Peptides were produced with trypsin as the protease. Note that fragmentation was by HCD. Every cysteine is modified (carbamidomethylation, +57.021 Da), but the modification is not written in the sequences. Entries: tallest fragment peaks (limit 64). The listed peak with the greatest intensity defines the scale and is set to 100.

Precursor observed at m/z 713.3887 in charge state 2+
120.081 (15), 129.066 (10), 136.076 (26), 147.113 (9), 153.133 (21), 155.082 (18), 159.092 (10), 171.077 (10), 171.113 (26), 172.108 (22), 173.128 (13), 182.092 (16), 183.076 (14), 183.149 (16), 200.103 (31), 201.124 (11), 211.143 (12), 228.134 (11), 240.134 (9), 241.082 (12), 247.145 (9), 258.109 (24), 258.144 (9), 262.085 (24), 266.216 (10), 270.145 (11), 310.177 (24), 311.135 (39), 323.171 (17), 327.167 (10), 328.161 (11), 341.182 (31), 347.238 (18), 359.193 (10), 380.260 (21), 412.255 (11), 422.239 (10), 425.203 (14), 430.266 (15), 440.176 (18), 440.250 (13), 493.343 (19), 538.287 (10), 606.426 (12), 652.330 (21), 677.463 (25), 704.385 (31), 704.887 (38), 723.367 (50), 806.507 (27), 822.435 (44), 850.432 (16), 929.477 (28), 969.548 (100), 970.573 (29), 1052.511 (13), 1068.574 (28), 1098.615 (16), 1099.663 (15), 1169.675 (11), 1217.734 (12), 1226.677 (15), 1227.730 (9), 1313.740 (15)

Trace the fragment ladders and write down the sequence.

Given a precursor m/z of 713.3887 and a charge of 2+, the neutral mass equals 1424.763 Da.

In the y series, reading runs from the C-terminus and begins at water plus a proton (19.018):
y1 153.133: +134.115 = K(+6.02)
y2 266.216: +113.083 = L/I
y3 380.260: +114.044 = N
y4 493.343: +113.083 = L/I
y5 606.426: +113.083 = L/I
y6 677.463: +71.037 = A
y7 806.507: +129.044 = E
y9 1098.615: +292.108 = a mass that would fit E + Y
y10 1226.677: +128.062 = Q
Remainder from the last y ion to MH+: 199.09 = a mass that would fit A + Q

The b-ion series, read from the N-terminus, with a start of 1.007 (one proton):
b2 200.103: +199.096 = a mass that would fit A + Q
b3 328.161: +128.058 = Q

That gives <199.096>Q<292.108>EALLNLK[Label:13C(6)]; these steps do not settle the rest. L is written for L/I.

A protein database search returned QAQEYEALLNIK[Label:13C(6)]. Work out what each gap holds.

199.096 = QA (calculated 199.096)
292.108 = EY (calculated 292.106)
Its calculated mass is 1424.761 Da, and the precursor gives 1424.763.

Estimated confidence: near certain
Assigned peaks:
- b_3-NH3+, 311.135
- prec-H2O++ M+1, 704.887
- b_2+, 200.103
- prec-H2O++, 704.385
- y_7+, 806.507
- imm. Y, 136.076
- y_6+, 677.463
- internal QE, 258.109
- a_2+, 172.108
- y_3+, 380.260
- y_1+, 153.133
- y_4+, 493.343
- b_4-NH3+, 440.176
- b_2-H2O+, 182.092
- y_9+, 1098.615
- y_10+, 1226.677
- b_2-NH3+, 183.076
- y_5+, 606.426
- internal ALLN, 412.255
- internal LN, 228.134
- b_3+, 328.161
- y_2+, 266.216